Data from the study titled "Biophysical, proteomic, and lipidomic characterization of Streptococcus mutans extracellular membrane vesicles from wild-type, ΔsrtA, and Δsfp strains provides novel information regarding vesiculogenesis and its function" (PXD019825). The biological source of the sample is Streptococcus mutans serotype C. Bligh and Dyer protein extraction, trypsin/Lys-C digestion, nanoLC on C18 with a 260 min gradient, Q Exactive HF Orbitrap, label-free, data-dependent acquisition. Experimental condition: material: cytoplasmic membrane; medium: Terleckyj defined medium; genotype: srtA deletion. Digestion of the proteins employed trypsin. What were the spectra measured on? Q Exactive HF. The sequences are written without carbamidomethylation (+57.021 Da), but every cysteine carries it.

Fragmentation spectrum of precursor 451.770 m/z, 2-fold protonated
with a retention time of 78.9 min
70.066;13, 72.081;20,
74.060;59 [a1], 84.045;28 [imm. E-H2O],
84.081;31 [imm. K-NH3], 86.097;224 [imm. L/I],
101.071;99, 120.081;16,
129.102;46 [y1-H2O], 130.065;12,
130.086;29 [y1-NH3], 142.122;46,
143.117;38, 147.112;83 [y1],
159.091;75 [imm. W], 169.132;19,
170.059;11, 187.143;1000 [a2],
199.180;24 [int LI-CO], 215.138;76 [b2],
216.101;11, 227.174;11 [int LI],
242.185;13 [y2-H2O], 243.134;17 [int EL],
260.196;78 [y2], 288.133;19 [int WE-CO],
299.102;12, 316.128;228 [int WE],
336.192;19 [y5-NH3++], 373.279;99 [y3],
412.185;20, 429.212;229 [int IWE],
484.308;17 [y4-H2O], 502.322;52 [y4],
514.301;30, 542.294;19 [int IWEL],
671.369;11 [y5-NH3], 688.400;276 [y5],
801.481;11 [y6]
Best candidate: TIWELIK
Match probability: 99%
Modifications: none
Calculated monoisotopic mass: 901.5273 Da
Backbone bonds with an ion: 6 of 6
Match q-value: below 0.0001
Source protein: ABC transporter permease (IGS65_003030, A0AAX1K451)
Residues: 5-11
Organism: Streptococcus mutans
Measured neutral mass: 901.525 Da